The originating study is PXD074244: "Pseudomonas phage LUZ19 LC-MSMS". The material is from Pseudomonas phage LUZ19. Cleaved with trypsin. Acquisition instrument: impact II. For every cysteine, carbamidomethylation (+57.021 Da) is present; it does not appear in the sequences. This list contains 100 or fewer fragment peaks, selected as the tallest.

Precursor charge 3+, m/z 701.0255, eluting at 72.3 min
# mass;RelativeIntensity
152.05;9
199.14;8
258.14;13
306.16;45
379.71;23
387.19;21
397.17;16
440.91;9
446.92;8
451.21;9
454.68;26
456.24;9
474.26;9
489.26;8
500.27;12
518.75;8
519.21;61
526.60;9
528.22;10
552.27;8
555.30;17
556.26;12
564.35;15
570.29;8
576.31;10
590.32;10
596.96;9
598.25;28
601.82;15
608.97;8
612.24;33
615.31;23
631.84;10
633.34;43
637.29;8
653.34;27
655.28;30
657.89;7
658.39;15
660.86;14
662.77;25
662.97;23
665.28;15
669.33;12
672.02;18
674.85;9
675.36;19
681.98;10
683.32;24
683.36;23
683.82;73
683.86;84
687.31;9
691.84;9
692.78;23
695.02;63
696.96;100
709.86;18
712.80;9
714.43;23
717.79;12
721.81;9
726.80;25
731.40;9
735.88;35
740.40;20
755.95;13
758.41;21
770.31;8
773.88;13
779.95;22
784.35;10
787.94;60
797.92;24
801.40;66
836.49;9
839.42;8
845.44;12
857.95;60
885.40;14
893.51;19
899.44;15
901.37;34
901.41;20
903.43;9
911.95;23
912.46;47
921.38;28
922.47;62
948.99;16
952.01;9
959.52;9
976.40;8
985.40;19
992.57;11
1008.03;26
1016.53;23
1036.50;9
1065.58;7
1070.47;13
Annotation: 258.14 is b3, 387.19 is b4, 500.27 is b5, 518.75 is y8²⁺, 555.30 is y4, 601.82 is b11²⁺, 615.31 is y15³⁺, 631.84 is y10²⁺, 672.02 is y17³⁺, 683.36 is y5, 691.84 is y11-NH3²⁺, 695.02 is precursor-H2O³⁺, 709.86 is b13²⁺, 735.88 is y12²⁺, 773.88 is b14²⁺, 801.40 is y13²⁺, 839.42 is b8, 857.95 is y14²⁺, 899.44 is y7, 922.47 is y15²⁺, 1036.50 is y8, 1065.58 is b10
Proposed peptides:
1) SGIELMAHLLHTDQPWPR - 0.99
Modifications: none; Molecular formula: C94H145N27O26S; Calculated mass: 2100.0575 Da; Error: -1.3 ppm; Explained intensity: 25%; Protein match: Tail tubular protein B (gp34, A9J7C0); Residues: 46-63; Organism: Pseudomonas phage; Precursor neutral mass: 2100.055 Da